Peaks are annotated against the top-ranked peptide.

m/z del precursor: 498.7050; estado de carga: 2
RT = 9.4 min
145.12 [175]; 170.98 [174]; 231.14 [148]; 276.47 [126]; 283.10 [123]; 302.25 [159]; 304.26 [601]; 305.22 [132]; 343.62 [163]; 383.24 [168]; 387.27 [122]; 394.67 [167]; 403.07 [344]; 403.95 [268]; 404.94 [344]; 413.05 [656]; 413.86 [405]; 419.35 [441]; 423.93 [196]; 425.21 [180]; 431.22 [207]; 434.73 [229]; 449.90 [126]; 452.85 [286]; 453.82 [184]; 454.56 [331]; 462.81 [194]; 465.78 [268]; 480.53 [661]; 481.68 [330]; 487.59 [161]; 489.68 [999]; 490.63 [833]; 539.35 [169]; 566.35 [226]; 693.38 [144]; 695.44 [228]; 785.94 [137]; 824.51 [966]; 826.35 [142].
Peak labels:
304.26  y_2
419.35  y_3
566.35  y_4
695.44  y_5
824.51  y_6
413.05  y_6++
302.25  b_3
431.22  b_4
693.38  b_6
489.68  p-H2O++
Sequence: TAEEM[+15.9949]DER
P(correct): 98%
Also possible: none
Mods: oxidation on M5; Elemental formula: C37H61N11O19S; Theoretical neutral mass: 995.3866 Da; Share of listed intensity explained: 39%; Cleavages seen: 5 of 7; From protein: Ras GTPase-activating-like protein IQGAP1 (IQGAP1, P46940); Position in protein: 27-34; Observed mass: 995.395 Da

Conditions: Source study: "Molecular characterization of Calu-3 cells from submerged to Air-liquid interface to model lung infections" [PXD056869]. The sample was obtained from Homo sapiens. The sample: strain: Calu-3; material: lung epithelial cells. The peptides result from digestion with trypsin. Acquired on LTQ Orbitrap Velos with CID. Fragment m/z values are accurate only to about 0.5.